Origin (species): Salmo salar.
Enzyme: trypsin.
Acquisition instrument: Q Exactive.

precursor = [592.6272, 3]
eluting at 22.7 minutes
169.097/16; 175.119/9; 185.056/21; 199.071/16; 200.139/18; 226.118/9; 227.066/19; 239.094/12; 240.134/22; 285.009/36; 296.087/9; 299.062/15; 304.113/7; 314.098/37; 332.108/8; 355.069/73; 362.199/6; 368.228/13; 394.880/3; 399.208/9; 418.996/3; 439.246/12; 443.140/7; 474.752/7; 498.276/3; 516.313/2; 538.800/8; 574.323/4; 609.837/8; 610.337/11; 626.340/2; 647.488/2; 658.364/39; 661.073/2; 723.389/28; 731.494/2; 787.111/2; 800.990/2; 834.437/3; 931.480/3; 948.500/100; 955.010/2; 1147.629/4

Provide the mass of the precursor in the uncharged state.
The neutral mass is 1774.860 Da, from (m/z − 1.00728) × 3.

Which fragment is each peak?
175.119 y1 +R, 399.208 y3 +SH, 498.276 y4 +V, 626.340 y5 +Q, 723.389 y6 +P, 362.199 y6++, 948.500 y8 +PQ, 474.752 y8++, 538.800 y9++ +K, 1147.629 y10 +A, 574.323 y10++, 609.837 y11++ +A, 658.364 y12++ +P, 332.108 b3 +(+42.01)-SDS, 931.480 y8-NH3, 227.066 b2-H2O, 314.098 b3-H2O, 443.140 b4-H2O, 304.113 a3, 169.097 int PA, 200.139 int AK, 226.118 int PQ, 240.134 int PAA, 368.228 int PAAK, 610.337 y11++ M+1

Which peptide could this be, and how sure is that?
{"(+42.01)-SDSEPAAKPQPQVSHR": "almost certain"}

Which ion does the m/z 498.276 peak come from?
m/z: 498.276 | Ion: y4 | Description: the last 4 residues (VSHR), charge 1+

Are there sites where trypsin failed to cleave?
No site was missed.